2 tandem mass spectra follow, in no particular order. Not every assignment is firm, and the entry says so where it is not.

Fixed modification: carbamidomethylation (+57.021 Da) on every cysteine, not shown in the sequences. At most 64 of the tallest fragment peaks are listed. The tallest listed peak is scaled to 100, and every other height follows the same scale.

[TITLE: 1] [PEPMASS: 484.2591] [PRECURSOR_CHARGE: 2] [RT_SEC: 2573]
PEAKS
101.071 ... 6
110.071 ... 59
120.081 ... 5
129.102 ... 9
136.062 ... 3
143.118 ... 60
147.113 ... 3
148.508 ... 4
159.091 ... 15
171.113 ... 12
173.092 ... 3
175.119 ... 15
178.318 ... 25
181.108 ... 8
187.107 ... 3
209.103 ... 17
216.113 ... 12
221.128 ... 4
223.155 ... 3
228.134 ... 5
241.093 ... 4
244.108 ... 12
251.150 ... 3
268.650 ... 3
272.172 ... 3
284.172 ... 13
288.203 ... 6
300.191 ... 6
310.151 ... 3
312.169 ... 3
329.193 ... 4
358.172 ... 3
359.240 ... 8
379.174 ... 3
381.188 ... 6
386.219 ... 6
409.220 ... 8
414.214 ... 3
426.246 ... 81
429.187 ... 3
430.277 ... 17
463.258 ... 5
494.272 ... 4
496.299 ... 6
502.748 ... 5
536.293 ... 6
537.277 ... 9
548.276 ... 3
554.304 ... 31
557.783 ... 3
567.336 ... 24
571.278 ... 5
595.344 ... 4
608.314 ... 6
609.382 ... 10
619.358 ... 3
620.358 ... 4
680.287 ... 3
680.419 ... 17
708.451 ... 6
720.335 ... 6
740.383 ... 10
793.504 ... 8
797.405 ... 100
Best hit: GIGWQPGPR - moderate; or GLGWQPGPR - very low
Mass alone cannot separate the I and L versions.
Matched peaks (first sequence): Imm-Q (101.071), a2+ (143.118), Imm-W (159.091), b2+ (171.113), y1+ (175.119), internal GW-CO (216.113), b3+ (228.134), internal GW (244.108), y2+ (272.172), y3-NH3+ (312.169), y3+ (329.193), a4+ (386.219), y4-NH3+ (409.220), b4+ (414.214), y4+ (426.246), y5-NH3+ (537.277), y5+ (554.304), y6+ (740.383), y7+ (797.405)
Probable co-eluting peptide: HATALNHSATHLLHAALR (4+), giving b2+ (209.103), y2+ (288.203), b3+ (310.151), y3+ (359.240), b4+ (381.188), y4+ (430.277), b5+ (494.272), y5+ (567.336), b6+ (608.314), y6+ (680.419), y7+ (793.504)

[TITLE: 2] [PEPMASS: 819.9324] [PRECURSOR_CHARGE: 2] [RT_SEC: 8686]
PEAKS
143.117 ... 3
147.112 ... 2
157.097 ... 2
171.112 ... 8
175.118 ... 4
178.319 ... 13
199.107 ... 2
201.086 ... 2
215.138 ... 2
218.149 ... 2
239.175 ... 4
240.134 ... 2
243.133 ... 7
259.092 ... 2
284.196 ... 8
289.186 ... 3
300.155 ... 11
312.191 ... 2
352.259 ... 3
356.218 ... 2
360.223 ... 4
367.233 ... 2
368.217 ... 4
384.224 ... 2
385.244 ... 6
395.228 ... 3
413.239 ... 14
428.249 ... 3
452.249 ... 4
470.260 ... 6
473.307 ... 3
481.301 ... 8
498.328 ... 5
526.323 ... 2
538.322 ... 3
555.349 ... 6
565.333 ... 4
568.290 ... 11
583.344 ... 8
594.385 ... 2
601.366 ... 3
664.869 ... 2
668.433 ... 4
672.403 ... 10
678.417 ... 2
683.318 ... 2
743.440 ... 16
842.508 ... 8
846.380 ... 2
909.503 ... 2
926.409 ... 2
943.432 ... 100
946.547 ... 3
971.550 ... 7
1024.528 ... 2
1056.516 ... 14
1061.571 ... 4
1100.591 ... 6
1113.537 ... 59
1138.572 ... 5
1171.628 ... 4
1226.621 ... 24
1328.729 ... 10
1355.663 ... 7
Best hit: LGLELGLPYDMVYR - low; or IGLELGLPYDMVYR - low
Mass alone cannot separate the I and L versions.
Matched peaks (first sequence): a2+ (143.117), b2+ (171.112), y1+ (175.118), internal LE-CO (215.138), internal LE (243.133), b3+ (284.196), internal GLE (300.155), internal LEL (356.218), a4+ (385.244), b4-H2O+ (395.228), b4+ (413.239), a5+ (498.328), b5+ (526.323), a6+ (555.349), b6-H2O+ (565.333), y4+ (568.290), b6+ (583.344), b7-H2O+ (678.417), y5+ (683.318), y6+ (846.380), y7-NH3+ (926.409), y7+ (943.432), y8+ (1056.516), y9+ (1113.537), y10+ (1226.621), y11+ (1355.663)
Probable co-eluting peptide: VGEGIEKPVDNFAEEVAAQLAAAK (3+), giving y1+ (147.112), b2+ (157.097), y2+ (218.149), y3+ (289.186), y4+ (360.223), y5+ (473.307), y6+ (601.366), y7+ (672.403), y8+ (743.440), y9+ (842.508), b9+ (909.503), y10+ (971.550), b10+ (1024.528), y11+ (1100.591), b11+ (1138.572), y12+ (1171.628)

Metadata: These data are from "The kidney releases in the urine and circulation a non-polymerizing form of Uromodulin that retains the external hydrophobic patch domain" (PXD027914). Sample details: organism: Homo sapiens; method: Orbitrap Fusion Lumos, trypsin digest, EThcD. Protein cleavage by trypsin. The peptide ions were fragmented by HCD.